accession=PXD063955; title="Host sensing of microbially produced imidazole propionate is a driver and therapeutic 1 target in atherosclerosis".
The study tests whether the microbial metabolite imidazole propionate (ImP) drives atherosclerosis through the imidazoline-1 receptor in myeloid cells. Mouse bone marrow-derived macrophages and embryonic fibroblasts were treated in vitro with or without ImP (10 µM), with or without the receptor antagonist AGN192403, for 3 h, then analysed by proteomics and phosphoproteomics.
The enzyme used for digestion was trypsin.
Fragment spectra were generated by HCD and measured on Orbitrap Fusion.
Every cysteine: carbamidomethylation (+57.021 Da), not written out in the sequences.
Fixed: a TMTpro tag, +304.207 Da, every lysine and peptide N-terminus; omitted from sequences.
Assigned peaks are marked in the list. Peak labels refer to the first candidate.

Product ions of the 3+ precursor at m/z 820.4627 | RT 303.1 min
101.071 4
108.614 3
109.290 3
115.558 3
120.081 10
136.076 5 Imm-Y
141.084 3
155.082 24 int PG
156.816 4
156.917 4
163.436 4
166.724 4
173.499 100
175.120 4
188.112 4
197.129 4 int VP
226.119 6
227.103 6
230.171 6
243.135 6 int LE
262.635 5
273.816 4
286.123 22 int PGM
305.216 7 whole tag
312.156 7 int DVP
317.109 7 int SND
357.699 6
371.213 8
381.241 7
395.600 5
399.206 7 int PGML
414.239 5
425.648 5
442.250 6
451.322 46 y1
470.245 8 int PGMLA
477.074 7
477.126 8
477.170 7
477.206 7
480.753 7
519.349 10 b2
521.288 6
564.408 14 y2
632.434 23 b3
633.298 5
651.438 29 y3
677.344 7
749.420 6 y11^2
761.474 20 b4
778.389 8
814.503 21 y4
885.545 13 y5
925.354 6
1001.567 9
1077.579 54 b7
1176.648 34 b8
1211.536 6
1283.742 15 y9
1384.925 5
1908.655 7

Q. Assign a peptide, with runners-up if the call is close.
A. TILESNDVPGMLAYSLK
ID confidence: high
Also possible: none in contention

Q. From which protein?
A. 26S proteasome non-ATPase regulatory subunit 1 (Psmd1, Q3TXS7), residues 166 to 182.